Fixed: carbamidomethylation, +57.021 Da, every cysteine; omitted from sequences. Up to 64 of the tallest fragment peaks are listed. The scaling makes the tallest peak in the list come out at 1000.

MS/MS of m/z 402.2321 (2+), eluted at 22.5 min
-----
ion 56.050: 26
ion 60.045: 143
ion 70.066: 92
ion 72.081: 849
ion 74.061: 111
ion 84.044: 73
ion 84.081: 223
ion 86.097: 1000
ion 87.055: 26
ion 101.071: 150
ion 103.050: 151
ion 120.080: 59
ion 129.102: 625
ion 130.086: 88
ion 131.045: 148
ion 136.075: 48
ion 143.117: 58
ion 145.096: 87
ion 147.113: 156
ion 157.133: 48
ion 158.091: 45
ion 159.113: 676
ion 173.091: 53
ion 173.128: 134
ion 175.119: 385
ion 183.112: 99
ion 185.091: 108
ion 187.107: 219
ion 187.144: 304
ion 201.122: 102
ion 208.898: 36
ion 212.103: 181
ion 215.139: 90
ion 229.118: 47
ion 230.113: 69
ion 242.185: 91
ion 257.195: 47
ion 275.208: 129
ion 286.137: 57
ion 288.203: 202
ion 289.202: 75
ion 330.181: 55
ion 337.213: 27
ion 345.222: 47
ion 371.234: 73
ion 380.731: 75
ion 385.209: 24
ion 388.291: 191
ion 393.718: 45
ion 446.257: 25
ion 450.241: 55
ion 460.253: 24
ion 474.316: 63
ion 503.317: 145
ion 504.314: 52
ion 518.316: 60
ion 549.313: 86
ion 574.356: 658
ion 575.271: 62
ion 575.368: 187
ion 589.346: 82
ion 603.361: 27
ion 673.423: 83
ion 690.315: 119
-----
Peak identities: {"147.113": "y1", "275.208": "y2", "388.291": "y3", "503.317": "y4", "574.356": "y5", "673.423": "y6", "337.213": "y6²⁺", "131.045": "b1", "230.113": "b2", "129.102": "y1-H2O", "130.086": "y1-NH3", "257.195": "y2-H2O", "212.103": "b2-H2O", "103.050": "a1", "393.718": "prec-NH3²⁺", "201.122": "DI-CO internal", "229.118": "DI internal", "242.185": "IK internal", "286.137": "VAD internal", "60.045": "immonium S", "72.081": "immonium V", "84.081": "immonium K-NH3", "86.097": "immonium L/I"}
Shortlist:
1) [+43.0058]-SVADIKK | 0.90
Chemical formula: C34H62N10O12
Monoisotopic mass: 802.4549 Da
Precursor mass error: -6.5 ppm
Share of listed intensity explained: 55%
Cleavages seen: 6 of 6
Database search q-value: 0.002
Order not shown by the fragments: none

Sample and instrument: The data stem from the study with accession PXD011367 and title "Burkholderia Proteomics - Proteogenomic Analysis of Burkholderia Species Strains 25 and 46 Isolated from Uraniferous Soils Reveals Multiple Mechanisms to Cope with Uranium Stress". The sample material stems from Burkholderia sp. H5.7(2011). Two Burkholderia strains isolated from uranium-contaminated soil were grown in microcosms with or without uranyl nitrate to study how they cope with uranium stress. Cell proteomes from treated and untreated cultures at day 1, the time of maximum uranium depletion, were compared by label-free shotgun proteomics alongside genome sequencing. Sample conditions: strain: SRS-46; genome: SAMN08567954; material: cells; treatment: uranyl nitrate; dose: 1000 µM uranium; time: 1 day; medium: 4 M medium with 0.04% yeast extract. Enzyme used for proteolysis: trypsin. Recorded on Q Exactive.